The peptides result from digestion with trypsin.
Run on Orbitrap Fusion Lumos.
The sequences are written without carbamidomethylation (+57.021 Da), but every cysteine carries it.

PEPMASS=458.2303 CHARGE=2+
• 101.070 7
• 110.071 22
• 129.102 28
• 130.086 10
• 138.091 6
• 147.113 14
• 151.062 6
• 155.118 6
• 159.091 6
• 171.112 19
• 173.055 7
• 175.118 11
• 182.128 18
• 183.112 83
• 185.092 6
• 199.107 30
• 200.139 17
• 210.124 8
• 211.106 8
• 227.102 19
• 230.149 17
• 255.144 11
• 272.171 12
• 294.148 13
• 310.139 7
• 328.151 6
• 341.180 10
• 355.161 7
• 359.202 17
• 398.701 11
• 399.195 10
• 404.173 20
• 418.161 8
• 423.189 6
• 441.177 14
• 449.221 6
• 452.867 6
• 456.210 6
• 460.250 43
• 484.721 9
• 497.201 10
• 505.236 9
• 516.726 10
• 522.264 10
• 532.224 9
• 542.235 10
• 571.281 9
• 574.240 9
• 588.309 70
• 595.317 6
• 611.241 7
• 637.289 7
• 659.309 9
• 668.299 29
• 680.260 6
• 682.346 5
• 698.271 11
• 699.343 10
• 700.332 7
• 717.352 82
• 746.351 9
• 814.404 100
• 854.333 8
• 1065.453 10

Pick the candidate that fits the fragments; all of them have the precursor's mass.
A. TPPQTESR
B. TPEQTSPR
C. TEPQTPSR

B, sequence TPEQTSPR.

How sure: 0.99
Labelled peaks: 814.404 -> y7, 717.352 -> y6, 588.309 -> y5, 460.250 -> y4, 199.107 -> b2, 227.102 -> int(PE), 171.112 -> a2, 359.202 -> y3, 272.171 -> y2, 175.118 -> y1, 398.701 -> y7-H2O(2+), 255.144 -> y2-NH3, 699.343 -> y6-H2O, 399.195 -> y7-NH3(2+), 571.281 -> y5-NH3, 355.161 -> int(PEQ), 310.139 -> b3-H2O, 101.070 -> imm. Q, 456.210 -> b4, 185.092 -> int(SP), 328.151 -> b3, 449.221 -> p-H2O(2+)